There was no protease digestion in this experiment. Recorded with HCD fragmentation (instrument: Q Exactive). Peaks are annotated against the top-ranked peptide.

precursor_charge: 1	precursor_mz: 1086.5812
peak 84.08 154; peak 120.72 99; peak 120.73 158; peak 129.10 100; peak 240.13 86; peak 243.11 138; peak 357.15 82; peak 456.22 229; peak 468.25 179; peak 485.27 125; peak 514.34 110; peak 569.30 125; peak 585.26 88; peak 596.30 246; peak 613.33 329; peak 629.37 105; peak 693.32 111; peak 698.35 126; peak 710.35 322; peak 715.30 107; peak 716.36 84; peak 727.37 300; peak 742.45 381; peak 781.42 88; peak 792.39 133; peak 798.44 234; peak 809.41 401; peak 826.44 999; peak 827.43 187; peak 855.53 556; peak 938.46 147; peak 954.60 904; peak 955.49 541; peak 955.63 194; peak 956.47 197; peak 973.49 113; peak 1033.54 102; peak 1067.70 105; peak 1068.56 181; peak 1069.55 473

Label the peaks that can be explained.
{"y(6)": 716.36, "b(4)": 485.27, "b(5) +Q": 613.33, "b(6) +N": 727.37, "b(7) +V": 826.44, "b(8) +E": 955.49, "y(6)-H2O": 698.35, "b(4)-NH3": 468.25, "b(5)-NH3": 596.30, "b(6)-NH3": 710.35, "b(7)-NH3": 809.41, "b(8)-NH3": 938.46, "a(7)": 798.44, "p-H2O": 1068.56, "p-NH3": 1069.55, "internal NQ": 243.11, "internal NQN": 357.15, "internal NQNV": 456.22, "imm K-NH3": 84.08}

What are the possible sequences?
1. KEINQNVEI (confident)

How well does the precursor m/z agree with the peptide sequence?
The deviation from the calculated m/z of 1086.5790 is +2.1 ppm.

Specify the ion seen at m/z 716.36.
m/z 716.36 is labelled y(6), which refers to the last 6 residues (NQNVEI), charge 1+.